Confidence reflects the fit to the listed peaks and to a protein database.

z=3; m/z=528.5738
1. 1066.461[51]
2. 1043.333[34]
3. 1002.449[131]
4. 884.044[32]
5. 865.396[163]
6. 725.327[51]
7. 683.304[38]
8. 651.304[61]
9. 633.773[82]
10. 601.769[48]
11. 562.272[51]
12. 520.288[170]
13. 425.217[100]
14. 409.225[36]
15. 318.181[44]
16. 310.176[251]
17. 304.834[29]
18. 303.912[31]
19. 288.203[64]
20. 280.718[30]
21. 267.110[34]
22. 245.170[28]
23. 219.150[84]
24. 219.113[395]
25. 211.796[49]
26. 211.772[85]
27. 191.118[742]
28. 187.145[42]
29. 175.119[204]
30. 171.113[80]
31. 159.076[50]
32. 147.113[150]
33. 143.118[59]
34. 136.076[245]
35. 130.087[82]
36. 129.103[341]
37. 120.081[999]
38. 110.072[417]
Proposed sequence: AFVAEHGM[+15.9949]YHSYR 99%
Modifications: oxidation on M8
Molecular formula: C71H98N20O20S
Precursor error: +0.6 ppm
Protein: Ribonucleoside-diphosphate reductase subunit alpha (nrdE, P50620)
Order taken from the database: A1-F2, A4-E5, H6-M8, S11-Y12
Peak assignments: 175.119 = y1; 425.217 = y3; 562.272 = y4; 725.327 = y5; 1066.461 = y8; 633.773 = y10(2+); 683.304 = y11(2+); 219.113 = b2; 318.181 = b3; 865.396 = y7-64; 1002.449 = y8-64; 601.769 = y10-64(2+); 651.304 = y11-64(2+); 191.118 = a2; 143.118 = internal-VA-28; 171.113 = internal-VA; 267.110 = internal-EH; 110.072 = immonium H; 120.081 = immonium F; 136.076 = immonium Y

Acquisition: This one is from Bacillus subtilis subsp. subtilis str. 168. Conditions of this sample: strain: 168. Proteins were proteolysed with trypsin. Instrument of acquisition: Q Exactive.